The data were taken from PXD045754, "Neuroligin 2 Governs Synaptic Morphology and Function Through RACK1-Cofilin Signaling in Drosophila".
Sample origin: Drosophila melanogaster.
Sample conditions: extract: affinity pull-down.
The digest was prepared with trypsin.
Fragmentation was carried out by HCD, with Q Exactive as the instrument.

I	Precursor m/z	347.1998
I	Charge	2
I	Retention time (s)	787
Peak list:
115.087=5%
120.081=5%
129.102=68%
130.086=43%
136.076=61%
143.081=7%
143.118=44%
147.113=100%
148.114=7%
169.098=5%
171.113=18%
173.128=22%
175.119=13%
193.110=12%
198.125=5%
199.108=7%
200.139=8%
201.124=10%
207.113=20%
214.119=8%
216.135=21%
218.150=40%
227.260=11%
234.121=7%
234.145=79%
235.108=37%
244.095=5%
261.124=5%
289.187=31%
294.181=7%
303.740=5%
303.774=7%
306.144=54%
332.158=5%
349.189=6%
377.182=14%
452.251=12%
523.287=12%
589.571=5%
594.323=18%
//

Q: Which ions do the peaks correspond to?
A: {"115.087": "internal AA-CO", "129.102": "y1-H2O", "130.086": "y1-NH3", "136.076": "Imm-Y", "143.081": "internal AA", "143.118": "a2", "147.113": "y1", "171.113": "b2", "200.139": "y2-H2O", "201.124": "y2-NH3", "207.113": "internal AY-CO", "218.150": "y2", "235.108": "internal AY", "289.187": "y3", "306.144": "internal AAY", "377.182": "internal AAYA", "452.251": "y4", "523.287": "y5", "594.323": "y6"}

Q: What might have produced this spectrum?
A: VAAYAAK
Match probability: 99%